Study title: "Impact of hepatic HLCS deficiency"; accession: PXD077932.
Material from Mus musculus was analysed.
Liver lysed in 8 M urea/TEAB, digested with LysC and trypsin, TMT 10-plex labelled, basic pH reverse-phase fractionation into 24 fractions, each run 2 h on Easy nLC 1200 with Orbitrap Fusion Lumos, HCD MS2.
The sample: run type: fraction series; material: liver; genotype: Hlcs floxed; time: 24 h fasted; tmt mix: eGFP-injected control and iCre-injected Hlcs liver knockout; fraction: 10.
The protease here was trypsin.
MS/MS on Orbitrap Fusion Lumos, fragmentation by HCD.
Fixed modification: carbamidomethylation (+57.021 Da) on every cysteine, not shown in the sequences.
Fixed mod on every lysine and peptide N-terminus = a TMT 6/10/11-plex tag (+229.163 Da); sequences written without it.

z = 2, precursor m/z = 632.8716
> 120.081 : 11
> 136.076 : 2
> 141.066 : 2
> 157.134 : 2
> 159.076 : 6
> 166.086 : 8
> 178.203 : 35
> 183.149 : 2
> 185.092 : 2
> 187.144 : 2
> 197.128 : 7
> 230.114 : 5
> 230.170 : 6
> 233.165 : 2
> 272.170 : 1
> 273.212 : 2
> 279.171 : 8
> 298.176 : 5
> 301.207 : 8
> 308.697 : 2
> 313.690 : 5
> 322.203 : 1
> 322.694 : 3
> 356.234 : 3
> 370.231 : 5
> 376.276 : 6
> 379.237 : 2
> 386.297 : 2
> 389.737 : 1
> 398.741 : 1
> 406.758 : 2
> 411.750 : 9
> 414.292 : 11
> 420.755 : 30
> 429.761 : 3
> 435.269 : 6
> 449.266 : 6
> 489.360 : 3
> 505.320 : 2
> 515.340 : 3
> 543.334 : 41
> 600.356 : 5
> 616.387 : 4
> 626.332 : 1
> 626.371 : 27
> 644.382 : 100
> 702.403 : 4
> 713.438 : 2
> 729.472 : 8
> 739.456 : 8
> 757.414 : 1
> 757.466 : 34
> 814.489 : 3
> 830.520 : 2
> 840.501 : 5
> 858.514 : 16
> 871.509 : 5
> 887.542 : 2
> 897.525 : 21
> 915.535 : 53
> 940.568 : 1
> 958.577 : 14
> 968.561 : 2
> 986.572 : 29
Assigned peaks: 166.086 = y1 +F, 279.171 = y2 +L, 301.207 = b1 +A, 414.292 = b2 +L, 543.334 = b3 +E, 644.382 = b4 +T, 757.466 = b5 +L, 858.514 = b6 +T, 915.535 = b7 +G, 986.572 = b8 +A, 626.371 = b4-H2O, 739.456 = b5-H2O, 840.501 = b6-H2O, 897.525 = b7-H2O, 968.561 = b8-H2O, 273.212 = a1, 386.297 = a2, 515.340 = a3, 616.387 = a4, 729.472 = a5, 830.520 = a6, 887.542 = a7, 958.577 = a8, 141.066 = int. TG-H2O, 159.076 = int. TG, 230.114 = int. TGA, 120.081 = imm F, 230.170 = tag ion
Proposed sequence: ALETLTGALF, 99%
Monoisotopic mass: 1263.7277 Da
Intensity explained: 72%
Cleavage: one end was not made by the enzyme
Order not shown by the fragments: none